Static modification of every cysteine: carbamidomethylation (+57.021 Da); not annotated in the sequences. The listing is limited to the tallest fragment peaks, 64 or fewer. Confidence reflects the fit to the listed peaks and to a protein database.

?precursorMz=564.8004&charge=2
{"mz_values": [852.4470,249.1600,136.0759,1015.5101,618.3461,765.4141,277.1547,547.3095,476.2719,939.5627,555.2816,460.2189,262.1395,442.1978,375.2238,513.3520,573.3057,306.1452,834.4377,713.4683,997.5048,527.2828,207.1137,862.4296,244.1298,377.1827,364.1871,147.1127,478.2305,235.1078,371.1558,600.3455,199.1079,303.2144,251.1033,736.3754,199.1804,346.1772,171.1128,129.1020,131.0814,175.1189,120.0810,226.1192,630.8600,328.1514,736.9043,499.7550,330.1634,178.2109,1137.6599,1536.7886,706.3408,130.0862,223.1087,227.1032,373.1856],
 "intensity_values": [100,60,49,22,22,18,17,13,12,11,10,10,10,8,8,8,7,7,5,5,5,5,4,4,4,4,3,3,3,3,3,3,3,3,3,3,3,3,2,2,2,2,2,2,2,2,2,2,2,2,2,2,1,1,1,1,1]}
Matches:
1) LYSFAATIDK (99%)
Mods: none
Elemental formula: C53H81N11O16
Monoisotopic mass: 1127.5863 Da
Backbone bonds with an ion: 9 of 9
From protein: Glycosylated lysosomal membrane protein A-like (LOC113493802, A0A7E5VH36)
Position in protein: 94-103
Precursor neutral mass: 1127.586 Da
Residues the ladder does not order: none
Explained peaks: 120.0810 -> F immonium; 129.1020 -> y1-H2O; 130.0862 -> y1-NH3; 136.0759 -> Y immonium; 147.1127 -> y1; 207.1137 -> internal-SF-CO; 223.1087 -> internal-YS-CO; 235.1078 -> internal-SF; 244.1298 -> y2-H2O; 249.1600 -> a2; 251.1033 -> internal-YS; 262.1395 -> y2; 277.1547 -> b2; 306.1452 -> internal-SFA; 330.1634 -> internal-TID; 346.1772 -> b3-H2O; 364.1871 -> b3; 375.2238 -> y3; 377.1827 -> internal-SFAA; 476.2719 -> y4; 547.3095 -> y5; 618.3461 -> y6; 765.4141 -> y7; 834.4377 -> y8-H2O; 852.4470 -> y8; 997.5048 -> y9-H2O; 1015.5101 -> y9

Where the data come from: Species listed for the study: Spodoptera frugiperda and Trichoplusia ni. Experimental condition: strain: High Five; material: cells; extract: tryptic peptides, high pH reversed-phase prefractionated; method: MaxQuant Andromeda peak list, HCD FTMS. The peptides result from digestion with trypsin. Processing: isotope clusters collapsed and converted to charge 1; other peaks left as measured.